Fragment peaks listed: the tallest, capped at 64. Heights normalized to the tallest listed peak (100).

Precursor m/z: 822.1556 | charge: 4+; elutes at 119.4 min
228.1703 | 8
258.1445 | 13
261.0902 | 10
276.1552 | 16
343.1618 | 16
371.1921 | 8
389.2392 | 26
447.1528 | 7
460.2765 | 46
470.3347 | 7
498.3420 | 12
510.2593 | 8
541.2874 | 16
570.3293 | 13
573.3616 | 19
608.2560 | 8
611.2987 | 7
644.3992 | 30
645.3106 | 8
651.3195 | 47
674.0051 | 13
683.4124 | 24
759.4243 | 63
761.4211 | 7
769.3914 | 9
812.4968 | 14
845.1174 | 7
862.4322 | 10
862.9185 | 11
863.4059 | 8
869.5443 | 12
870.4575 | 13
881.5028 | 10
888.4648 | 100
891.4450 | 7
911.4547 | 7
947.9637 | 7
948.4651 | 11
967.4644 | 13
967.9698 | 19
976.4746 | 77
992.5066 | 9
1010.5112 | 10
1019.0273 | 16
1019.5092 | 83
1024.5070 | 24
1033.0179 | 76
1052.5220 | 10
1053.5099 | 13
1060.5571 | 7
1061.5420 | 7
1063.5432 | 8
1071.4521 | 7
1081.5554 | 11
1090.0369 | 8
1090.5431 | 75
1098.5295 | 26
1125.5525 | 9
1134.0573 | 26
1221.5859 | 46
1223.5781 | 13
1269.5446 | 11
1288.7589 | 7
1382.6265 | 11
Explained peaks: 276.16 = y2; 389.24 = y3; 460.28 = y4; 573.36 = y5; 644.40 = y6; 759.42 = y7; 888.46 = y8; 1019.51 = y9; 510.26 = y9 2+; 1090.54 = y10; 1221.59 = y11; 611.30 = y11 2+; 228.17 = b2; 570.33 = b5; 683.41 = b6; 881.50 = b8; 769.39 = b13 2+; 862.43 = b14 2+; 947.96 = b16 2+; 976.47 = b17 2+; 651.32 = b17 3+; 1033.02 = b18 2+; 1098.53 = b19 2+; 1134.06 = b20 2+; 258.14 = y2-H2O; 870.46 = y8-H2O; 967.46 = b17-H2O 2+; 967.97 = b17-NH3 2+; 1024.51 = b18-NH3 2+; 1125.55 = b20-NH3 2+; 261.09 = internal ME; 343.16 = internal LND; 371.19 = internal DALA; 447.15 = internal AMED; 948.47 = b16 2+ isotope
ID: VKLNDIPTPC(cam)RDQWGNGLMAMEDALALEK 99%
Modified residues: carbamidomethylation on C10; Formula: C141H229N39O45S3; Monoisotopic mass: 3284.5992 Da; Error: -1.8 ppm; Share of listed intensity explained: 78%; From protein: Ferritin (NEMVEDRAFT_v1g123261, A7SM22); Species: Nematostella vectensis; Measured neutral mass: 3284.593 Da; Order taken from the database: V1-K2, L3-D5, P7-T8, P9-Q13, G15-N16, E28-K29

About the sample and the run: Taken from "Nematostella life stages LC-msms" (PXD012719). The sample was obtained from Nematostella vectensis. The protease here was trypsin. Note that the data were acquired on Q Exactive with HCD fragmentation.